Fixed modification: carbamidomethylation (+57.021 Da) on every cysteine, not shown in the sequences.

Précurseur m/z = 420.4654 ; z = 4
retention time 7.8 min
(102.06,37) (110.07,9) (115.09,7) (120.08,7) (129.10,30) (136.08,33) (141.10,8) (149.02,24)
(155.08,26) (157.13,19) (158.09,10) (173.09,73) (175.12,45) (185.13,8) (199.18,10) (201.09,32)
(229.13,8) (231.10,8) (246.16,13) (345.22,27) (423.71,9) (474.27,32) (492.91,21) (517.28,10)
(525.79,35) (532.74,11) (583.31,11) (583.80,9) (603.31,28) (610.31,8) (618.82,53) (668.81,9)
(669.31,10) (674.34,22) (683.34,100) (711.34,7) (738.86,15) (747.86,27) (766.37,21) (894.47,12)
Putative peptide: IAEEADRKYEEVAR (99%)
PTMs: none
Backbone bonds with an ion: 11 of 13
Neutral mass: 1677.832 Da
Ion assignments: 102.06 -> immonium E | 136.08 -> immonium Y | 157.13 -> a2 | 158.09 -> y1-NH3 | 173.09 -> AE-CO internal | 175.12 -> y1 | 185.13 -> b2 | 201.09 -> AE internal | 229.13 -> y2-NH3 | 246.16 -> y2 | 345.22 -> y3 | 474.27 -> y4 | 517.28 -> y8-NH3++ | 525.79 -> y8++ | 603.31 -> y5 | 610.31 -> y10-NH3++ | 618.82 -> y10++ | 674.34 -> y11-H2O++ | 683.34 -> y11++ | 738.86 -> y12-H2O++ | 747.86 -> y12++ | 766.37 -> y6 | 894.47 -> y7

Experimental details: Sample origin: Homo sapiens. Fragmentation = HCD.